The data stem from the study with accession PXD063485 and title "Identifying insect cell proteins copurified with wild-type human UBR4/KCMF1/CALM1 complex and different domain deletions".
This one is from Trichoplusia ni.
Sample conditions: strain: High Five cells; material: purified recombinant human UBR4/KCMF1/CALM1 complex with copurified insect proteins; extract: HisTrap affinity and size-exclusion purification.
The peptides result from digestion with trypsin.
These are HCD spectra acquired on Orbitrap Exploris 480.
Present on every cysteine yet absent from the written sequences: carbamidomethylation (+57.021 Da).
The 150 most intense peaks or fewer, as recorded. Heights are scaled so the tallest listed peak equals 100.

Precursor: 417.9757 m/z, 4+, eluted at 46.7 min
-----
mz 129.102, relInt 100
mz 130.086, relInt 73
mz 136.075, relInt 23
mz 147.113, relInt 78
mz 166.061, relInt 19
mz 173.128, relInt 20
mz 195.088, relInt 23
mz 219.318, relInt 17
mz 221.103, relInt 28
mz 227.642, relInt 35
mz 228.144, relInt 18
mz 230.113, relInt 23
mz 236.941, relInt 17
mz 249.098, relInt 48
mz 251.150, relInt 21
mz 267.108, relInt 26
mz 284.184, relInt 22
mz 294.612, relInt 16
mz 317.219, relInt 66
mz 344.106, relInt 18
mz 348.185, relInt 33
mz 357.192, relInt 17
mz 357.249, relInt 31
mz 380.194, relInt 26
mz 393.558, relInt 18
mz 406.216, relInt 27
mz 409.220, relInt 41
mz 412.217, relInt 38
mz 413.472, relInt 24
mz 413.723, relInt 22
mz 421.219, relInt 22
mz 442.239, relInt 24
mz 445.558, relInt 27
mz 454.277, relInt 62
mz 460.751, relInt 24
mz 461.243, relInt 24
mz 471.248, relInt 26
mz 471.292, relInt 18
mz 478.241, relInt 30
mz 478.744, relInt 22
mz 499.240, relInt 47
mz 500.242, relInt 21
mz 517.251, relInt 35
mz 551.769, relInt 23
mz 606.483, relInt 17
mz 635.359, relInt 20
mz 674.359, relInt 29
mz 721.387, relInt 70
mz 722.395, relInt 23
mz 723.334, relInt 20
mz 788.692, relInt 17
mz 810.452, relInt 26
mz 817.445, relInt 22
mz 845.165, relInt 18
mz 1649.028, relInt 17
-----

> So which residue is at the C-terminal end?
Lysine (K)

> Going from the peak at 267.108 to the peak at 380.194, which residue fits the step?
Here the gap is 113.086, a match for leucine or isoleucine (L/I) with its residue mass of 113.084.

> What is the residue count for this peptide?
14 residues long.

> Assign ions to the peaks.
y1-H2O	129.10
y1-NH3	130.09
y1	147.11
int(HG)	195.09
y4^2	227.64
y4^2 13C	228.14
int(TQ)	230.11
b2-H2O	249.10
int(HI)	251.15
b2	267.11
y5^2	284.18
y3	317.22
b6-H2O^2	357.19
b3	380.19
prec-H2O^4	413.47
prec-NH3^4	413.72
b7-H2O^2	421.22
y4	454.28
y8-H2O^2	460.75
y8-NH3^2	461.24
b8-H2O^2	478.24
b8-H2O^2 13C	478.74
b4-H2O	499.24
b4-H2O 13C	500.24
b4	517.25
b9^2	551.77
y7	810.45

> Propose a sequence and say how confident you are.
EHIHLTQNELHGLK
Probability correct: 99%